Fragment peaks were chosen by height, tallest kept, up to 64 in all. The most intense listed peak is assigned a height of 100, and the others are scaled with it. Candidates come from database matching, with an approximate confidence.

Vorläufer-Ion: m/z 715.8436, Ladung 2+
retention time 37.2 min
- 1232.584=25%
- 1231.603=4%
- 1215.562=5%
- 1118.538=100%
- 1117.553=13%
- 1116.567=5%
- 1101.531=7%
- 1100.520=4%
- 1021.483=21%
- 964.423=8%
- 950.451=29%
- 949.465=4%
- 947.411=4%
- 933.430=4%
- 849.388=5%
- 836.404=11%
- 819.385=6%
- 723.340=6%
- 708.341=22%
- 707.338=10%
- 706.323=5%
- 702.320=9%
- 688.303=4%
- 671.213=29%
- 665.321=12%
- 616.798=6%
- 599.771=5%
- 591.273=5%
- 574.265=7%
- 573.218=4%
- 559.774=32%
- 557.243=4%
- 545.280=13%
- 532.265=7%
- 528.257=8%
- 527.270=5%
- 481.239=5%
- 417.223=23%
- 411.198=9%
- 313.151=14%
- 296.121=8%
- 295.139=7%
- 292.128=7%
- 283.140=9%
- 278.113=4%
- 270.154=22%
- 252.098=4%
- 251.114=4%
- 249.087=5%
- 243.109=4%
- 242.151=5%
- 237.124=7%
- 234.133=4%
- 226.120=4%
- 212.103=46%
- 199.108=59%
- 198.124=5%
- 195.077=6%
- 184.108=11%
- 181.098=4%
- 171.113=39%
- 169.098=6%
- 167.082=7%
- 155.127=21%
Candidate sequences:
#1 TPNPANQYQFDK[Label:13C(6)15N(2)] | 0.99
Formula: C57[13C]6H91N15[15N]2O21; Calculated mass: 1429.6717 Da; Error: +0.6 ppm; Explained intensity: 80%; Backbone bonds with an ion: 11 of 11; Measured neutral mass: 1429.673 Da; Order not fixed by the main ion series: none
Fragment matches: y1 155.127; int. PA 169.098; a2 171.113; b2-H2O 181.098; int. PN-CO 184.108; b2 199.108; int. PN 212.103; int. NQ 243.109; y2 270.154; int. NPA 283.140; int. QY 292.128; b3-H2O 295.139; b3-NH3 296.121; b3 313.151; int. PANQ 411.198; y3 417.223; b5 481.239; y4-H2O 527.270; y4-NH3 528.257; y4 545.280; y9 2+ 559.774; int. PANQY 574.265; y10 2+ 616.798; y11 2+ 665.321; int. PANQYQ 702.320; b7-NH3 706.323; p-NH3 2+ 707.338; y5 708.341; b7 723.340; y6-NH3 819.385; y6 836.404; y7-NH3 933.430; y7 950.451; y8 1021.483; y9-H2O 1100.520; y9 1118.538; y10-NH3 1215.562; y10 1232.584

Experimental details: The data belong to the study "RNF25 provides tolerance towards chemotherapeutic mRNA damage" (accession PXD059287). organism=Homo sapiens. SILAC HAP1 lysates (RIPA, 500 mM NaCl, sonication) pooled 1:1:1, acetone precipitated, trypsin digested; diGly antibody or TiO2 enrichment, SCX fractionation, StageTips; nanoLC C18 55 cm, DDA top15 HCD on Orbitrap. Enzyme: trypsin. Mass spectrometer: Q Exactive Plus. Fragmentation method: HCD.